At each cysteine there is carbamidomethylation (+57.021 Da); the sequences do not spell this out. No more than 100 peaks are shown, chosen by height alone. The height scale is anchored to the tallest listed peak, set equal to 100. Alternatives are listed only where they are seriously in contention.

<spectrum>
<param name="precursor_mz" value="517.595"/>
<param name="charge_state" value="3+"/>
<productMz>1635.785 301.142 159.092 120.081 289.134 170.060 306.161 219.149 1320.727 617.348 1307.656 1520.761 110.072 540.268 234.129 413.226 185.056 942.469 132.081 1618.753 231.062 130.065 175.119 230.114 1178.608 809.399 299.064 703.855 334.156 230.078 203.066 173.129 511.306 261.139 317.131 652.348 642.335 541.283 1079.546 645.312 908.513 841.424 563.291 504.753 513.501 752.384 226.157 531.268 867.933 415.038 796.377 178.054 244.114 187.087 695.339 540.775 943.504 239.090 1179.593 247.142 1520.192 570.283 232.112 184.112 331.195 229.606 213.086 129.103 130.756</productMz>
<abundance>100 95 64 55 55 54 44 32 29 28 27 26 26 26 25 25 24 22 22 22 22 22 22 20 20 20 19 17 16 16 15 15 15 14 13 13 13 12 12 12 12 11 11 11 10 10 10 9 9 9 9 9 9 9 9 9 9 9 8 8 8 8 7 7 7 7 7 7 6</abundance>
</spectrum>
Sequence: DDSPDLPKLKPDPN
Match confidence: 0.75
Ions assigned: 203.066 is a2 | 213.086 is y2-17 | 230.114 is y2 | 231.062 is b2 | 511.306 is y9(2+) | 570.283 is y5 | 617.348 is y11(2+) | 652.348 is y12-17(2+) | 908.513 is y8 | 1320.727 is y12

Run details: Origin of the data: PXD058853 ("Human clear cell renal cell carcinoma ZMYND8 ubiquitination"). Species of origin: Homo sapiens. Recorded for this sample: strain: HEK293T; material: cell lysate immunoprecipitate; genotype: overexpression of tagged ZMYND8, ubiquitin and SPOP. Protease for the digest: trypsin. Instrument: LTQ Orbitrap Elite. Charge deconvolution was applied to those fragments whose charge was readable.